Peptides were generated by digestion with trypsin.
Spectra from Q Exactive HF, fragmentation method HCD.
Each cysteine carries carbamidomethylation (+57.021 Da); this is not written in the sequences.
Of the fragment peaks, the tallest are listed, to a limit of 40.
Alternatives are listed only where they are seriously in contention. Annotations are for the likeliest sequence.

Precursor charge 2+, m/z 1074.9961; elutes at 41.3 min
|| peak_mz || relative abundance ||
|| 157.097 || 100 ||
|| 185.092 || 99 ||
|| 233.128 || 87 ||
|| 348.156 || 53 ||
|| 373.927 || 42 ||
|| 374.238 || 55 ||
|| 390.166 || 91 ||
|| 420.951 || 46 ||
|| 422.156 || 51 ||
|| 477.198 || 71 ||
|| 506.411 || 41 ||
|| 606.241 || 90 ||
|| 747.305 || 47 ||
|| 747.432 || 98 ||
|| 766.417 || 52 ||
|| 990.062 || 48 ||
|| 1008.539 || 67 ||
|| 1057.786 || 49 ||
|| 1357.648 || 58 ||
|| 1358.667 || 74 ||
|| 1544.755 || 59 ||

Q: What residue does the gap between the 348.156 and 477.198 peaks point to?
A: Taking the difference yields 129.042, in agreement with glutamate (E), residue mass 129.043.

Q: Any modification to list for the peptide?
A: The answer is no.

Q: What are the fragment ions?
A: 374.238 y3 +NLK, 766.417 y6 +TYQ, 1008.539 y8 +LE, 1357.648 y11 +SDF, 185.092 b2 +SP, 348.156 b3 +Y, 477.198 b4 +E, 606.241 b5 +E, 157.097 a2, 390.166 PYE internal, 422.156 YEE internal

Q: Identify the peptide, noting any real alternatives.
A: SPYEEWSDFLETYQNLK, 0.99

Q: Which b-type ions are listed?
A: b2, b3, b4 and b5.

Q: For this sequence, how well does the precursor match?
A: The calculated m/z equals 1074.9917; accordingly, the error equals +4.1 ppm.

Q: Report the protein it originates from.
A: Small ribosomal subunit protein uS5 (PF3D7_1447000, Q8IL02), residues 250 to 266.